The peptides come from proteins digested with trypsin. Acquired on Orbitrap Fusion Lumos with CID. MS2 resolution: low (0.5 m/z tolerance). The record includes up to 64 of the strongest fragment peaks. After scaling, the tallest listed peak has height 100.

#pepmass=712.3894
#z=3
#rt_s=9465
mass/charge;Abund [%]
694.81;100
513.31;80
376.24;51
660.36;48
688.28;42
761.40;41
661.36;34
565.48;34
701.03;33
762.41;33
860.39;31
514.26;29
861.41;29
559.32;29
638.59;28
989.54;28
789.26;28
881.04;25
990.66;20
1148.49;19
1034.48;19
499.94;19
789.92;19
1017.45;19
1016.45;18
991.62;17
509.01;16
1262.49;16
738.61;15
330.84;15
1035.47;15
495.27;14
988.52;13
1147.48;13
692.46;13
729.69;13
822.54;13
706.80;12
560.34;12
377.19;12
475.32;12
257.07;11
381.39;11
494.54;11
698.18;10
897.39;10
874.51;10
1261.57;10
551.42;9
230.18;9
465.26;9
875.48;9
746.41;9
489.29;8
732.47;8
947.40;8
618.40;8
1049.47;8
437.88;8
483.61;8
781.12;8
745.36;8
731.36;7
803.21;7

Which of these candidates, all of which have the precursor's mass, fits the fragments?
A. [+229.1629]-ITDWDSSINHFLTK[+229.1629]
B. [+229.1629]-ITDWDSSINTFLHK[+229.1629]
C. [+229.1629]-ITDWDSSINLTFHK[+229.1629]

(C)
b and y ion matches: 16 for A, 18 for B and 22 for C.

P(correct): 99%
Identified fragments:
513.31  y2
376.24  y1
660.36  y3
688.28  b10++
761.40  y4
565.48  b8-H2O++
860.39  b5
514.26  y2 isotope
559.32  b3
638.59  y9++
789.26  y11++
1034.48  b7
1016.45  b7-H2O
738.61  b11++
330.84  y3++
1035.47  b7 isotope
495.27  y2-H2O or y6++
988.52  y6
1147.48  b8
560.34  b3 isotope
377.19  y1 isotope
381.39  y4++
897.39  y13++
874.51  y5
1261.57  b9
551.42  y7++
947.40  b6
437.88  y5++
745.36  b4